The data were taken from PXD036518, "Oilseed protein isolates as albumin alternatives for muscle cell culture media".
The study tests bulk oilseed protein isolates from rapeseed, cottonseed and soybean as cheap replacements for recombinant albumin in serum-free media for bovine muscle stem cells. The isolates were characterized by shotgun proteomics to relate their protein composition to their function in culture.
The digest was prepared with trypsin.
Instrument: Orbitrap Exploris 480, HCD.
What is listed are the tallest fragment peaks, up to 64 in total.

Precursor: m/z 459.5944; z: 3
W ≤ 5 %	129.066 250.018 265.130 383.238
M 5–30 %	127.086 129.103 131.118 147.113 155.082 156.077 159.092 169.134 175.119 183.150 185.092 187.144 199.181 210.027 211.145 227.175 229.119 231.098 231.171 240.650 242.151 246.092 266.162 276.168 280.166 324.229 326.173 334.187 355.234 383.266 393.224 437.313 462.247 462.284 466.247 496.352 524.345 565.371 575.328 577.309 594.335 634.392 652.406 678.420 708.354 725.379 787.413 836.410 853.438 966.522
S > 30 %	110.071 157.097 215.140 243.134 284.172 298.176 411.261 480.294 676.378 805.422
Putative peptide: SPLLLQMNPVHK [confident, 99%]
Modifications: none
Explained intensity: 60%
Bond coverage: 10 of 11
Observed mass: 1375.761 Da
Matched peaks:
- 110.071: immonium H
- 129.103: y1-18
- 147.113: y1
- 157.097: a2
- 183.150: int. PL-28
- 185.092: b2
- 199.181: int. LL-28
- 211.145: int. PL
- 227.175: int. LL
- 240.650: y4^2
- 242.151: int. LQ
- 246.092: int. MN
- 266.162: y2-18
- 280.166: b3-18
- 284.172: y2
- 298.176: b3
- 324.229: int. PLL
- 334.187: int. PVH
- 355.234: int. LLQ
- 383.238: y3
- 383.266: a4
- 411.261: b4
- 437.313: int. PLLL
- 462.284: y4-18
- 480.294: y4
- 496.352: a5
- 524.345: b5
- 565.371: int. PLLLQ
- 577.309: y5-17
- 594.335: y5
- 634.392: b6-18
- 652.406: b6
- 708.354: y6-17
- 725.379: y6
- 836.410: y7-17
- 853.438: y7
- 966.522: y8